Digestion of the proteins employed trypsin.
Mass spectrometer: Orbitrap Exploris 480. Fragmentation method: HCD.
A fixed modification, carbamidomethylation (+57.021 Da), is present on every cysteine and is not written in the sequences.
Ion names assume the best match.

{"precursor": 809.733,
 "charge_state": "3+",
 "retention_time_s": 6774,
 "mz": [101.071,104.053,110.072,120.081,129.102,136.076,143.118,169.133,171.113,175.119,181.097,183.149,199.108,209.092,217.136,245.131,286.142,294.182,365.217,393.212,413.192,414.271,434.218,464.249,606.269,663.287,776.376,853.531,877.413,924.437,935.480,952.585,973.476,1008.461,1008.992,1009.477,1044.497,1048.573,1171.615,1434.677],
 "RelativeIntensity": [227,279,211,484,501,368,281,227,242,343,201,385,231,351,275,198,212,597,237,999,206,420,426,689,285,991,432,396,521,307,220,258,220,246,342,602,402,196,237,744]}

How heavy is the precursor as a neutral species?
2426.177 Da, i.e. (m/z − 1.00728) × 3.

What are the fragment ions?
175.119 y1
434.218 y4
606.269 y6
663.287 y7
776.376 y8
877.413 y9
1008.461 y10
1434.677 y14
973.476 y18++
1008.992 y19++
1044.497 y20++
209.092 b2-H2O
393.212 b4-H2O
464.249 b5-H2O
199.108 a2
143.118 internal-AV-CO
171.113 internal-AV
217.136 internal-IM-CO
245.131 internal-IM
413.192 internal-QFH
101.071 Q immonium
104.053 M immonium
110.072 H immonium
120.081 F immonium

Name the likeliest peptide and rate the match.
EPIAAVQFHPESIMTLGGDAGMR
Posterior probability: 0.99

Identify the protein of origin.
Anthranilate synthase (trpE, Q1MDG8, Rhizobium johnstonii), residues 689 to 711 (shared; other genes: 18).

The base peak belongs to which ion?
The ion observed at m/z 393.212 is b4-H2O. It represents the first 4 residues (EPIA), charge 1+ after loss of water.

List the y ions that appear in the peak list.
y1, y4, y6, y7, y8, y9, y10, y14, y18, y19 and y20.

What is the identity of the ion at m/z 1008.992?
That peak, m/z 1008.992, is y19++: the last 19 residues (AVQFHPESIMTLGGDAGMR), charge 2+.